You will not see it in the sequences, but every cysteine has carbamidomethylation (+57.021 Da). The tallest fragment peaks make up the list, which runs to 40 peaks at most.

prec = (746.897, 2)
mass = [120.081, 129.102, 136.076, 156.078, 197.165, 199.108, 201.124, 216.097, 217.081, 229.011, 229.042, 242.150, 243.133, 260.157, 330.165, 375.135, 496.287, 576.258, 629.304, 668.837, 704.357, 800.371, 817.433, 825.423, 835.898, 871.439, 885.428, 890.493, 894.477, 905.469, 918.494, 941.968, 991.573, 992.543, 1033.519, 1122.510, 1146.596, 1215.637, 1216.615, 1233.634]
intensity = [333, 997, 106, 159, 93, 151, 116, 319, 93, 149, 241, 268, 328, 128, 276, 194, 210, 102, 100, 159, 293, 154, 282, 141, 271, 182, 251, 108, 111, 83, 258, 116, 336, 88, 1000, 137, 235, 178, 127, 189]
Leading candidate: KIGEEFLTDLSQL (confident)
Modified residues: none
Elemental formula: C67H109N15O23
Monoisotopic mass: 1491.7821 Da
Protein match: Glycogen phosphorylase, brain form (PYGB, P11216)
Observed mass: 1491.779 Da
Fragment annotation:
260.157,y2
704.357,b6
817.433,b7
918.494,b8
1033.519,b9
1146.596,b10
1233.634,b11
242.150,y2-H2O
243.133,y2-NH3
330.165,y3-NH3
1215.637,b11-H2O
1216.615,b11-NH3
890.493,a8
201.124,int LS
216.097,int SQ
217.081,int TD
120.081,imm. F

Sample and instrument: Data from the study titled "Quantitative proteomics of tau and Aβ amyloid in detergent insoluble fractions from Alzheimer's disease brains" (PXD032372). The sample material stems from Homo sapiens. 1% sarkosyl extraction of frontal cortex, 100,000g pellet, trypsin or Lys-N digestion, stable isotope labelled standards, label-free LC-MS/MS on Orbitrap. Sample details: material: frontal cortex; clinical group: Alzheimer's disease. The protease used was Lys-N. How were the spectra acquired? On Orbitrap Eclipse, using HCD.